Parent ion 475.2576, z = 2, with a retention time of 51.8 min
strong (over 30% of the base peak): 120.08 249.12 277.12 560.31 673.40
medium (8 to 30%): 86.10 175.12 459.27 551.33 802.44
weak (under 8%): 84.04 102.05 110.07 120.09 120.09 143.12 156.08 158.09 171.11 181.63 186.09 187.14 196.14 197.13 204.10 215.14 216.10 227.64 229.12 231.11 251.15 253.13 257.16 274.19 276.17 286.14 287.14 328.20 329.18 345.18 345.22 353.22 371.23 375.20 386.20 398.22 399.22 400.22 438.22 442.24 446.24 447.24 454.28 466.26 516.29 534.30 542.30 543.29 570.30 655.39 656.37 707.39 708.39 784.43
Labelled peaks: 175.12 y1 +R; 274.19 y2 +V; 345.22 y3 +A; 459.27 y4 +N; 560.31 y5 +T; 673.40 y6 +L; 802.44 y7 +E; 277.12 b2 +FE; 158.09 y1-NH3; 257.16 y2-NH3; 328.20 y3-NH3; 442.24 y4-NH3; 542.30 y5-H2O; 543.29 y5-NH3; 655.39 y6-H2O; 656.37 y6-NH3; 784.43 y7-H2O; 249.12 a2; 143.12 int(AV-CO); 171.11 int(AV); 187.14 int(LT-CO); 197.13 int(LT-H2O); 215.14 int(LT); 216.10 int(TN); 287.14 int(TNA); 329.18 int(LTN); 386.20 int(TNAV); 400.22 int(LTNA); 84.04 immonium E-H2O; 86.10 immonium L/I; 102.05 immonium E; 120.08 immonium F
Match: FELTNAVR
Confidence in the match: 0.99
Could also be: -
Mods: none
Molecular formula: C42H68N12O13
Monoisotopic mass: 948.5029 Da
Error: -2.3 ppm
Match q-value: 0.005
Specificity: one end was not made by the enzyme
Order not shown by the fragments: none

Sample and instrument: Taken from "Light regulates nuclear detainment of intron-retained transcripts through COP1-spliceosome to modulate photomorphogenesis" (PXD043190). Organism(s): Arabidopsis thaliana. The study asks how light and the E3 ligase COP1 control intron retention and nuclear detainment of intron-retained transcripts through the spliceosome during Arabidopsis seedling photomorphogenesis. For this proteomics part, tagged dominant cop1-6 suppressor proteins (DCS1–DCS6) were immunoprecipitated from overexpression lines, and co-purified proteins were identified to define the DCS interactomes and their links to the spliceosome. Conditions of this sample: genotype: DCS2 overexpression (YFP tag); treatment: immunoprecipitation bait DCS2 (YFP tag). The proteins were cleaved with trypsin. The peptide ions were fragmented by HCD; the mass spectrometer was Orbitrap Fusion.